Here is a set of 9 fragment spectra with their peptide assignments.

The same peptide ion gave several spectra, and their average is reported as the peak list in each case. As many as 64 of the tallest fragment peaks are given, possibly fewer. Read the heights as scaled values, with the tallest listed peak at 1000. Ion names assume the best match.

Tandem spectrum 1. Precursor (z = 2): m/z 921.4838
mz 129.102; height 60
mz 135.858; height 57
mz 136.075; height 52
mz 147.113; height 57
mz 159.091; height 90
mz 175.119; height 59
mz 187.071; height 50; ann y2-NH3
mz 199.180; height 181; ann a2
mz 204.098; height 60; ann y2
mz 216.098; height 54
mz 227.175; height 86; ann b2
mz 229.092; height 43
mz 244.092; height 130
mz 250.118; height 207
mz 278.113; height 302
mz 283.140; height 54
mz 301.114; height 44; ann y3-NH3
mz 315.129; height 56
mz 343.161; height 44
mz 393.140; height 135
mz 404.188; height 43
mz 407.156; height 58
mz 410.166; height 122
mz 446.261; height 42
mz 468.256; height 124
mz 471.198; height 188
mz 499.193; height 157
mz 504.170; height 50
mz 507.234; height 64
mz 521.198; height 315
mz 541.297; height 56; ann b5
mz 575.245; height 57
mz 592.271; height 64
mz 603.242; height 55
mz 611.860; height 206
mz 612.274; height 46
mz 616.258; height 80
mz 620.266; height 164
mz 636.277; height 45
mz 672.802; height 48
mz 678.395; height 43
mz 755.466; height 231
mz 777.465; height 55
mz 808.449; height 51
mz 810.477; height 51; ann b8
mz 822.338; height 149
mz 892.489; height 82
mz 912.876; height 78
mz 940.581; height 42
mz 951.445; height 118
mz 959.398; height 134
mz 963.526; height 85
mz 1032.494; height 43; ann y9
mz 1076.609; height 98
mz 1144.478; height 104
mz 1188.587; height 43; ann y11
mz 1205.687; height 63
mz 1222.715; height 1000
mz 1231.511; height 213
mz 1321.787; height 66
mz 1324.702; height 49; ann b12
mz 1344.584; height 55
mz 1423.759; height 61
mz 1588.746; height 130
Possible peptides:
  IIGEQLGVKQEEVTNNA (confidence 0.90)
Calculated mass: 1840.9531 Da; Cleavages seen: 6 of 16

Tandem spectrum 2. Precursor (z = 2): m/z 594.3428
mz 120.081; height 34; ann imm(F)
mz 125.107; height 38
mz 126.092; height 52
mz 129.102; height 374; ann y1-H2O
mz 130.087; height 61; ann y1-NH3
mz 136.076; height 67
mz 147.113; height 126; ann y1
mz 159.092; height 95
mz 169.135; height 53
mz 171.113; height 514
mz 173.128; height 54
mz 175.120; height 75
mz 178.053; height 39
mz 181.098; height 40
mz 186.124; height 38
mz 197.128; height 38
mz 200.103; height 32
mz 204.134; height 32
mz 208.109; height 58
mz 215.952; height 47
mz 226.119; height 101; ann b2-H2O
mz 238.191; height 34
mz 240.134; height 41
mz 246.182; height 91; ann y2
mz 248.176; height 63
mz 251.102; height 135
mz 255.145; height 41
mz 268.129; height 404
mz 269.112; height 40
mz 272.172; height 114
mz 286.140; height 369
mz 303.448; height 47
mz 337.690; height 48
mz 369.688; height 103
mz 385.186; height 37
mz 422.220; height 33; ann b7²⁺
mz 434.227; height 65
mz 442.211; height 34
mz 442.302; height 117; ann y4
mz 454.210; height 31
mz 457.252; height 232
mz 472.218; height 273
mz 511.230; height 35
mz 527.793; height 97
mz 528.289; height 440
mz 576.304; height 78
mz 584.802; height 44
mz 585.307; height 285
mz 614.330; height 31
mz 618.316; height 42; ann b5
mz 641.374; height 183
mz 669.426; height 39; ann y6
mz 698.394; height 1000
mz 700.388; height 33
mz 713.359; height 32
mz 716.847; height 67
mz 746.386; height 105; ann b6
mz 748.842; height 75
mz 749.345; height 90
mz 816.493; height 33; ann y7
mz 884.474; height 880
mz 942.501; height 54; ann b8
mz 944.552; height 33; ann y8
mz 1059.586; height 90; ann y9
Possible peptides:
  KDQFVQPVVK (confidence 0.90)
Calculated mass: 1186.6710 Da; Cleavages seen: 9 of 9

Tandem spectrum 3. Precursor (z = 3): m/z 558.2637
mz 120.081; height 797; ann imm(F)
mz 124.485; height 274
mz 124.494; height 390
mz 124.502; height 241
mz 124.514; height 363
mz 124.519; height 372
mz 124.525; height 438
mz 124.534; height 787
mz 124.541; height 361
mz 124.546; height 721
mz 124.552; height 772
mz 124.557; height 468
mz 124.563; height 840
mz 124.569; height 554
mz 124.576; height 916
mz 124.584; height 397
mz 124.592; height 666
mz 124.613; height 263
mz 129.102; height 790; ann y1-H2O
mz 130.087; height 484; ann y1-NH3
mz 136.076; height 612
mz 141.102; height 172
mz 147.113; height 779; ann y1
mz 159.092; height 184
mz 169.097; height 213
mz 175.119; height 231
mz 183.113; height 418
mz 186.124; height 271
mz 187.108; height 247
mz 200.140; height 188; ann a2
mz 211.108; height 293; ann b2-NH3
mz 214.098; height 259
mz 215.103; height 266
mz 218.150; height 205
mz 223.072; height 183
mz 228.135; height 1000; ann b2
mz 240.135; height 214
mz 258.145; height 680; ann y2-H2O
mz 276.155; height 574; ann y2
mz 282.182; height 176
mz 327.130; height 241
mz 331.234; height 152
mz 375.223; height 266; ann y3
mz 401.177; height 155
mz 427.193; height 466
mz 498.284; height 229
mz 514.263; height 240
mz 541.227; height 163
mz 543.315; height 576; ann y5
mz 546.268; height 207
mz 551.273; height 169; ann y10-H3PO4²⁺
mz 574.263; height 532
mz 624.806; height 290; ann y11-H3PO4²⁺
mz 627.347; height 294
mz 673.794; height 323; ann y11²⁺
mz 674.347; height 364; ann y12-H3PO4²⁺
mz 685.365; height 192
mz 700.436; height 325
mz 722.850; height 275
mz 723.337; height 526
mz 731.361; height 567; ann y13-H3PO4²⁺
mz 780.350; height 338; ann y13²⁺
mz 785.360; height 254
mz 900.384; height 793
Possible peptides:
  INVFDRSMS[+79.9663]PAVEK (confidence 0.90)
  INVFDRS[+79.9663]MSPAVEK (confidence 0.10)
Localization is not certain.
Calculated mass: 1671.7692 Da; Cleavages seen: 7 of 13

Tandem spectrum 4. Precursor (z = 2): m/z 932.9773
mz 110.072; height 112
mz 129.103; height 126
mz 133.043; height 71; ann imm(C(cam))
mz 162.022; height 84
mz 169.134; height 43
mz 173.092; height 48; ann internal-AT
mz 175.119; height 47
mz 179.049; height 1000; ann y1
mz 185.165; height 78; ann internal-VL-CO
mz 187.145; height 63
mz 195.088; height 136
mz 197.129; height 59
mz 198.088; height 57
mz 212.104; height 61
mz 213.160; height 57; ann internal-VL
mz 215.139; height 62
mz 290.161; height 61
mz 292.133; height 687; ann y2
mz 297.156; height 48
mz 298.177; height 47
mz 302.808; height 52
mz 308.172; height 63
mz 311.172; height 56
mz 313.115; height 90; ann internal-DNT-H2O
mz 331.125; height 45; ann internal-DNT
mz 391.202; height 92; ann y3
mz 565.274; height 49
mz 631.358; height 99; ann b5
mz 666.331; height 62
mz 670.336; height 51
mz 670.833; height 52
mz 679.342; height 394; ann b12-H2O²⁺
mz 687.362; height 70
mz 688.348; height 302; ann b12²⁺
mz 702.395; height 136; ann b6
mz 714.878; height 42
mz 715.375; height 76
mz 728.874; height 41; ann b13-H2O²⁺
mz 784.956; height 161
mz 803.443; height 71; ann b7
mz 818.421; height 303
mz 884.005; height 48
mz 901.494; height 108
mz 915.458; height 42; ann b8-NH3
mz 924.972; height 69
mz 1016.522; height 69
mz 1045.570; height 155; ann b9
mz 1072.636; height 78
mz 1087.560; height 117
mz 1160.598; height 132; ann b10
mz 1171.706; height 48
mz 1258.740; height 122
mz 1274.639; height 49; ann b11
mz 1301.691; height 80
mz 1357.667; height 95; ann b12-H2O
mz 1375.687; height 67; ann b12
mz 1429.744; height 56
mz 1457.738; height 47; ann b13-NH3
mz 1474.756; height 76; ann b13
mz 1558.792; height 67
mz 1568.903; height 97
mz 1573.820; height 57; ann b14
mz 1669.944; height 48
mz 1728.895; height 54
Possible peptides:
  KFNQLATEIDNTVVLC[+57.0215] (confidence 0.99)
Calculated mass: 1863.9400 Da; Cleavages seen: 10 of 15

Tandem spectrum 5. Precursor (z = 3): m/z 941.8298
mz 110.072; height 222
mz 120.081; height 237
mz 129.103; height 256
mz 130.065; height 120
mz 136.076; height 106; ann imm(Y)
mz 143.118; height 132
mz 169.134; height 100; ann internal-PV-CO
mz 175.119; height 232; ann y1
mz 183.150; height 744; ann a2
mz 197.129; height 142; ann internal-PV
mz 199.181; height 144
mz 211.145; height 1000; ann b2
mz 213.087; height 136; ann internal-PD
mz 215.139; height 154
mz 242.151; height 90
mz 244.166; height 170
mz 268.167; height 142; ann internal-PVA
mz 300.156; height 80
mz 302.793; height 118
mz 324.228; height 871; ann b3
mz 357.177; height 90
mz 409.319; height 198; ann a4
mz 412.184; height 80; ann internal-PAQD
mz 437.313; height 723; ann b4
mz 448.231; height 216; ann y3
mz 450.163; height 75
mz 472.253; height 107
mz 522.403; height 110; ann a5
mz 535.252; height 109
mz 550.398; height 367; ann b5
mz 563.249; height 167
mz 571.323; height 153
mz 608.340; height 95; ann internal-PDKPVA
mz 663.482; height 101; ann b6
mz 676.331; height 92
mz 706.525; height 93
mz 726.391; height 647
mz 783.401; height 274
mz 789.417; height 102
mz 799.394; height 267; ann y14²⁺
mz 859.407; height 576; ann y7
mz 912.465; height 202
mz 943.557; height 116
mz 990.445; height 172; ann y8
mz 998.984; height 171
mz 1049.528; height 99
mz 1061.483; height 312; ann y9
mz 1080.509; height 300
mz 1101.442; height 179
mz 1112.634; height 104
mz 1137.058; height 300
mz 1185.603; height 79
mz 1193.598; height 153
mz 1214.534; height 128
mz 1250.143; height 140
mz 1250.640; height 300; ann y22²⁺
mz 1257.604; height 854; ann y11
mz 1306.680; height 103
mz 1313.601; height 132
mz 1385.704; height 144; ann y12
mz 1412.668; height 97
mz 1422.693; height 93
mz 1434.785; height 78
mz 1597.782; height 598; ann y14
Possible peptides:
  IPILIIYGDN[+0.9840]IPDKPVAMPAQDSWR (confidence 0.99)
Calculated mass: 2822.4677 Da; Cleavages seen: 13 of 24

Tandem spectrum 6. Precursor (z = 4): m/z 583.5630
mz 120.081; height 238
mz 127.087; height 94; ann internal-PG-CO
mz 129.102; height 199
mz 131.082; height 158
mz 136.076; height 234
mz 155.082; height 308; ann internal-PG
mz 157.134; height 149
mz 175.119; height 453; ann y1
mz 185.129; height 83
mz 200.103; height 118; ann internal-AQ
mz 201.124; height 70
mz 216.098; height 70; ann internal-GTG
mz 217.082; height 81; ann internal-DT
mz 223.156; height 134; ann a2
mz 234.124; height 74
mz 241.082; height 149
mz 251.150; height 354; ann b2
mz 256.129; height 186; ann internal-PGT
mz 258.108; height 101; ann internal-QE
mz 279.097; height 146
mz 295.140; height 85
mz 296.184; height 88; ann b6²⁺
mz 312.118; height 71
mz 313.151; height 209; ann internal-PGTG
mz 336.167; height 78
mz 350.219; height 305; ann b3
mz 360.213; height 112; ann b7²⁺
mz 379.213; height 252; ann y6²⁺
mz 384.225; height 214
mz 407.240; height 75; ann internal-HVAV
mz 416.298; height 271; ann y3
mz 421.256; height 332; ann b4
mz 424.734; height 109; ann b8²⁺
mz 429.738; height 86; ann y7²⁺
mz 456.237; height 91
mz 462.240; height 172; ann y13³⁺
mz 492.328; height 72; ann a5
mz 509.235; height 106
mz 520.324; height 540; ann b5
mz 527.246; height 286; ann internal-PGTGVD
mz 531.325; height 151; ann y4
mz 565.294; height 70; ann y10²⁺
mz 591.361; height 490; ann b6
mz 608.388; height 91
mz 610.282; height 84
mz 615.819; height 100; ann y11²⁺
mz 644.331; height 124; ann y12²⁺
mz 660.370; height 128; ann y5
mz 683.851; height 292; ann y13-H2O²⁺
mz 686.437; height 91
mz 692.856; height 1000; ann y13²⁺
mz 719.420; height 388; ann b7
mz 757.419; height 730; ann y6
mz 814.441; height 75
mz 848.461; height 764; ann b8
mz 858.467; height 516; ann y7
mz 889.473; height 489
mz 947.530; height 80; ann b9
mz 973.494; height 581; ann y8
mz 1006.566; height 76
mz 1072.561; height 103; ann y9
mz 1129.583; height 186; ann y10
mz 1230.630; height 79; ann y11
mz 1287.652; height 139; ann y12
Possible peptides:
  IHVAVAQEVPGTGVDTPEDLKR (confidence 0.99)
Calculated mass: 2330.2230 Da; Cleavages seen: 19 of 21

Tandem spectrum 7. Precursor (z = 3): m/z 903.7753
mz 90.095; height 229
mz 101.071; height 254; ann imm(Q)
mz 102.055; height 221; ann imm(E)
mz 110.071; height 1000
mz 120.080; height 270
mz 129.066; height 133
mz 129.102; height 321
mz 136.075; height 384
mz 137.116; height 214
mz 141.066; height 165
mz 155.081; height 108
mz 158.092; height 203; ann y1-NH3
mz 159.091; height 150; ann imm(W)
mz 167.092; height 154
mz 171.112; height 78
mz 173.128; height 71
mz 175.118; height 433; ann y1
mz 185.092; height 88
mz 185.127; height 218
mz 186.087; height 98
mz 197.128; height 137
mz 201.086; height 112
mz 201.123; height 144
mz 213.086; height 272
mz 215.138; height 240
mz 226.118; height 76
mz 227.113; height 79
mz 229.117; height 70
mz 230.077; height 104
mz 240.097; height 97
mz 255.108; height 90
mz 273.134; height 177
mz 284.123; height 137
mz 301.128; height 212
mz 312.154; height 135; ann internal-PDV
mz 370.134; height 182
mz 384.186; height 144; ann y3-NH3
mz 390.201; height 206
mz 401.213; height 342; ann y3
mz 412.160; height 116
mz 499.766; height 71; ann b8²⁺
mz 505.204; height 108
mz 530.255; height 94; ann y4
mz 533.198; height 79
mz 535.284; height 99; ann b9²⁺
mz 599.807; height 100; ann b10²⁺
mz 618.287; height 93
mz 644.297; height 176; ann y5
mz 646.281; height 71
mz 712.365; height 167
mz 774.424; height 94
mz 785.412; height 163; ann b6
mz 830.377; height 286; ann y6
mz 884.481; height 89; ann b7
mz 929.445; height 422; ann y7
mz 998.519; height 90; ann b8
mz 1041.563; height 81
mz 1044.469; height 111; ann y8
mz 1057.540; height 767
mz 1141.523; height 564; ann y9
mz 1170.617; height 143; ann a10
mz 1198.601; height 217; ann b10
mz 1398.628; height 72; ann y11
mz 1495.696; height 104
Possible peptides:
  KERLEEVNAELEQPDVWNEPER (confidence 0.99)
Calculated mass: 2708.3042 Da; Cleavages seen: 14 of 21

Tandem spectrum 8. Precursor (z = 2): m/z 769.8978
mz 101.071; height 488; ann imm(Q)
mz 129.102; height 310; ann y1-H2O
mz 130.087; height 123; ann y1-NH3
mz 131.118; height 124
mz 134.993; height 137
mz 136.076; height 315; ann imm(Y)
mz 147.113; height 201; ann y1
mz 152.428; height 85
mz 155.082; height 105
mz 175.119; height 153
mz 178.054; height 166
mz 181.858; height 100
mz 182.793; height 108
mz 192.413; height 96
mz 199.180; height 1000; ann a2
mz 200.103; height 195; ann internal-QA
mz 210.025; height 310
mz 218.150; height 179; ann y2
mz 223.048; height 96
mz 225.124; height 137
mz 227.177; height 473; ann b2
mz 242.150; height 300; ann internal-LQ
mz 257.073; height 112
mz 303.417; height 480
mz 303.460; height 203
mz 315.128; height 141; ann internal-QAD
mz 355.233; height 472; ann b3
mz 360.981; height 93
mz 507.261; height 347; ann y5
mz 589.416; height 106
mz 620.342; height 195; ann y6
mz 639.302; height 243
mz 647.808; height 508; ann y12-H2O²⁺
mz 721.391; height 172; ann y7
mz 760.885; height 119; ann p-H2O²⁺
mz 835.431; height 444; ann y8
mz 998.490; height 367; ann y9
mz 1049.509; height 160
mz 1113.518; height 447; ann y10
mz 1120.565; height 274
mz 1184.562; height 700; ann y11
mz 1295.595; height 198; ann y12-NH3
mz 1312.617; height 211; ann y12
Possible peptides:
  ILQADYNTLMASAK (confidence 0.99)
Calculated mass: 1537.7810 Da; Cleavages seen: 10 of 13

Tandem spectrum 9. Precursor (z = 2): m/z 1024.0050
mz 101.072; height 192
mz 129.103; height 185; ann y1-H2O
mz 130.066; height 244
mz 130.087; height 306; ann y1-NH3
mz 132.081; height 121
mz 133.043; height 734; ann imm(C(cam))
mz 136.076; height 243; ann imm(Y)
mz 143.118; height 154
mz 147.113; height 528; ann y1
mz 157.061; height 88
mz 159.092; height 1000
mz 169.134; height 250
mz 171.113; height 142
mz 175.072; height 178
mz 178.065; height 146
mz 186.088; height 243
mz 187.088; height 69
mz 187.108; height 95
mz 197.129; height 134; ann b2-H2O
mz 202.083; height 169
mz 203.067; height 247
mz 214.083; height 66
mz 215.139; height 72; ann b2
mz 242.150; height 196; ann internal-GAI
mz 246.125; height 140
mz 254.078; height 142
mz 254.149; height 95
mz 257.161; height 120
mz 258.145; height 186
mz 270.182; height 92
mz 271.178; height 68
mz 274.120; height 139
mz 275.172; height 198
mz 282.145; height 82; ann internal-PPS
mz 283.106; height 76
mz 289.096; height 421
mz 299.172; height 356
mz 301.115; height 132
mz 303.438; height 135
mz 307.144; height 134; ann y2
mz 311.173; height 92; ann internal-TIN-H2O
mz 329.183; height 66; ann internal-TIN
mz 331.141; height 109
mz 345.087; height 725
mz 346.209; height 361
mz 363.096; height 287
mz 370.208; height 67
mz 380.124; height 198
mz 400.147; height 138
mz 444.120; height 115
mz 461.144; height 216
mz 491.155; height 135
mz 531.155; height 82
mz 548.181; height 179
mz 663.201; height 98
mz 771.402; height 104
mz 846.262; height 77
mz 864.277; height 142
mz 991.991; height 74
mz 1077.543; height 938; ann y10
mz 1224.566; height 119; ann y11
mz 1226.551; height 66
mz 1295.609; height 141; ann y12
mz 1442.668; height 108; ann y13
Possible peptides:
  ITINYFAM[+15.9949]PPSTFGAIC[+57.0215]K (confidence 0.90)
Calculated mass: 2045.9955 Da; Cleavages seen: 7 of 17

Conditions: This one is from Escherichia coli. Fragmentation was done with HCD.